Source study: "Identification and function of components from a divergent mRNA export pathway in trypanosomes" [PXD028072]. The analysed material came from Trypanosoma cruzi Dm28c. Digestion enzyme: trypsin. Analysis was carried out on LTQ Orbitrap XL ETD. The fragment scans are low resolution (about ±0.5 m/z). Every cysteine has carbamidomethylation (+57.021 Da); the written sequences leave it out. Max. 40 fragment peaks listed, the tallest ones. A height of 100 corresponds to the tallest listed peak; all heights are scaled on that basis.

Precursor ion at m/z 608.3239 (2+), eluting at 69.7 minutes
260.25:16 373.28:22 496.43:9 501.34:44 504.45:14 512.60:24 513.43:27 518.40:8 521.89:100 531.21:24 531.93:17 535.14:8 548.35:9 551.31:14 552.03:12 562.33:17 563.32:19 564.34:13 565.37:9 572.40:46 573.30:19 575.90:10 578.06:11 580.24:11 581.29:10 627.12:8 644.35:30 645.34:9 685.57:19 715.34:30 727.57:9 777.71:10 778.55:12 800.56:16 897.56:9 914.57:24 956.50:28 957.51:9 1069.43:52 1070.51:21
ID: [Acetyl]-MQNDLAQILK
Posterior probability: 99%
Mods: acetylation on the N-terminus
Calculated mass: 1214.6329 Da
Precursor mass error: +0.3 ppm
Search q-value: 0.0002
Measured neutral mass: 1214.633 Da
Residues the ladder does not order: none
Ions assigned:
y2: 260.25
y3: 373.28
y4: 501.34
y9^2: 521.89
b4: 531.21
y5: 572.40
y5 M+1: 573.30
b5-NH3: 627.12
b5: 644.35
b5 M+1: 645.34
y6: 685.57
b6: 715.34
y7: 800.56
y8-NH3: 897.56
y8: 914.57
b8: 956.50
b8 M+1: 957.51
b9: 1069.43
b9 M+1: 1070.51